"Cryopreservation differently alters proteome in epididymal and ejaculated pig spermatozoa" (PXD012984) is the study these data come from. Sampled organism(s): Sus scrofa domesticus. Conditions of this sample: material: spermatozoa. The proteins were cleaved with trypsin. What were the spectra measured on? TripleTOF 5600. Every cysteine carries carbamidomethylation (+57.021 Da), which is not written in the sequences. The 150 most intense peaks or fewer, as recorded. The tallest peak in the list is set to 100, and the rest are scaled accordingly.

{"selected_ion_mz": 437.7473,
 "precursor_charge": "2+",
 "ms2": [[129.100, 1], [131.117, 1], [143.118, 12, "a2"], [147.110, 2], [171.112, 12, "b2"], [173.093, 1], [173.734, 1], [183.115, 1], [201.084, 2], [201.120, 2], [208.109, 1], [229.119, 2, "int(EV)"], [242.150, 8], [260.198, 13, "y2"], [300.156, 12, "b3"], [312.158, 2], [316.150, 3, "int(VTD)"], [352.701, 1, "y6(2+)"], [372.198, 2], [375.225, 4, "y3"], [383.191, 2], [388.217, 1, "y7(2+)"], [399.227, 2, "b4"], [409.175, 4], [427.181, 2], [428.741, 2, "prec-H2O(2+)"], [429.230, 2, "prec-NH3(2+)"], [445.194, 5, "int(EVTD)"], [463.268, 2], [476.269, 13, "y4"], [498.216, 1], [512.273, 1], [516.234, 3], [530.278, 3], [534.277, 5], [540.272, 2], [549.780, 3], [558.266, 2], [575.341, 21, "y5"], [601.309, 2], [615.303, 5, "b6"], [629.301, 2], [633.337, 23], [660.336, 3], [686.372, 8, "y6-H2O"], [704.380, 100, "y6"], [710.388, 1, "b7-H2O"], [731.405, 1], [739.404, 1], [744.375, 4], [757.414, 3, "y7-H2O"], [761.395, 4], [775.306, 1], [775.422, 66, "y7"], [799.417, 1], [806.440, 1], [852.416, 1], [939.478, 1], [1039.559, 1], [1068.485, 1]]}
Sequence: VAEVTDIK
How sure: confident, 99%
Mods: none | Chemical formula: C38H67N9O14 | Theoretical neutral mass: 873.4807 Da | Precursor error: -0.8 ppm | Intensity explained: 75% | Backbone bonds with an ion: 6 of 7